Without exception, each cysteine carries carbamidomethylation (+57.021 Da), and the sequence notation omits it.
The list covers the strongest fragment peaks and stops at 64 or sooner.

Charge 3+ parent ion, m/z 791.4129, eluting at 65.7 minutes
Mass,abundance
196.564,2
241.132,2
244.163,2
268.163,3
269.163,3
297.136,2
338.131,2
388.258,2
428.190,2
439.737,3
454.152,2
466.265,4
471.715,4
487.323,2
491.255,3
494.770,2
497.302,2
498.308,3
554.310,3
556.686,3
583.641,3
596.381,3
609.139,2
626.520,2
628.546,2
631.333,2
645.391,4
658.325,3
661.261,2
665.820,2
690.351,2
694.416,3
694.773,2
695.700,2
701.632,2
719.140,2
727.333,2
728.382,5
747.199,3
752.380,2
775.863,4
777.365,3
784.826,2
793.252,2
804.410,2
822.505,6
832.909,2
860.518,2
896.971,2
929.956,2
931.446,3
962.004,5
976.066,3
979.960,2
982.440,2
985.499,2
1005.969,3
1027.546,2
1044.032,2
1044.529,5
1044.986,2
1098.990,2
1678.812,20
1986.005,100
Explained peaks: y5 = 645.391 | y9 2+ = 554.310 | y14 = 1678.812 | y17 = 1986.005 | y18 2+ = 1044.032 | b7 = 694.416 | y8-H2O 2+ = 494.770 | b3-H2O = 268.163 | b5-H2O = 466.265 | y18 2+ isotope = 1044.529
Shortlist:
1. ATITPPLPEETDTM[+15.9949]TLEQLKK: good
Matched intensity: 52%; Cleavages seen: 5 of 20; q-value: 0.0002

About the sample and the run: Digestion protease: trypsin. Source instrument: timsTOF Pro.